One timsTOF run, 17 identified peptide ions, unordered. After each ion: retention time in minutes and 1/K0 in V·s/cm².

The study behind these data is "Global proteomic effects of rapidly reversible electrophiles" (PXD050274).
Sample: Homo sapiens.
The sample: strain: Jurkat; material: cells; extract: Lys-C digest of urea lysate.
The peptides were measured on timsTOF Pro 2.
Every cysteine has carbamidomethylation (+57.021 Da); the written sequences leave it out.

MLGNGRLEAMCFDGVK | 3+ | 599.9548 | 33.4 min | 0.812
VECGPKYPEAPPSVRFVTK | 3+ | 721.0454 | 28.3 min | 0.934
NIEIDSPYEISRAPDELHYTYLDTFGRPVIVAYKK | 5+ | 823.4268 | 40.2 min | 0.985
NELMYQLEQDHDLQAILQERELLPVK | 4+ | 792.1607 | 44.8 min | 0.959
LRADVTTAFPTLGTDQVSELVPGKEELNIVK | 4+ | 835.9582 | 41.7 min | 1.079
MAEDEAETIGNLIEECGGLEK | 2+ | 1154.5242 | 43.3 min | 1.205
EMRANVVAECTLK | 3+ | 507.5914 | 24.6 min | 0.782
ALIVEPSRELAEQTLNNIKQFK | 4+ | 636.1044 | 40.4 min | 0.906
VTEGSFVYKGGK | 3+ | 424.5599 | 21.8 min | 0.728
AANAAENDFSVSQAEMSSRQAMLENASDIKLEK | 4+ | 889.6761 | 36.1 min | 1.052
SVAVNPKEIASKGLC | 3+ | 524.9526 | 28.3 min | 0.816
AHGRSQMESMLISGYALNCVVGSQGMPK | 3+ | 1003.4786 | 38.4 min | 1.019
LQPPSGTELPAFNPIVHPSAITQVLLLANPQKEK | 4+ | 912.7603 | 47.9 min | 1.103
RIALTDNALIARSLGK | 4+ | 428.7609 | 32.2 min | 0.756
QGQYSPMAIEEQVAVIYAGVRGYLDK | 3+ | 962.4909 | 54.1 min | 1.137
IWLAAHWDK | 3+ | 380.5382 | 32.5 min | 0.725
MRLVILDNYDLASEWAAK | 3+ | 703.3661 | 43.9 min | 0.858